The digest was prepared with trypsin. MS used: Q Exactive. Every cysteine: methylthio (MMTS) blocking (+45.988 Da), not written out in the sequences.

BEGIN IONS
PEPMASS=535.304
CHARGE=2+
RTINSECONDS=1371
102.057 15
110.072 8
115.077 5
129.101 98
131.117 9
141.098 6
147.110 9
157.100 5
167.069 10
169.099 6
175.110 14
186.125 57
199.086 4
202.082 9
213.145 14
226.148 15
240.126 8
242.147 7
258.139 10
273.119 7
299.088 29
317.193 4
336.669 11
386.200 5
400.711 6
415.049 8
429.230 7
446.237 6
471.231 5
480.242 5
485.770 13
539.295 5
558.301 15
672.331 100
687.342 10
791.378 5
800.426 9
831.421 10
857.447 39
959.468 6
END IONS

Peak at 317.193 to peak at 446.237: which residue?
That is a gap of 129.044, so it matches glutamate (E) (residue mass 129.043).

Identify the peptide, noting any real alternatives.
VLGKPEEAAR (near certain, 99%)

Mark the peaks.
317.193 [y3] | 446.237 [y4] | 672.331 [y6] | 336.669 [y6 2+] | 800.426 [y7] | 857.447 [y8] | 429.230 [y8 2+] | 485.770 [y9 2+]

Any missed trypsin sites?
There are none.

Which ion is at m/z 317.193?
You are looking at y3 at m/z 317.193, which corresponds to the last 3 residues (AAR), charge 1+.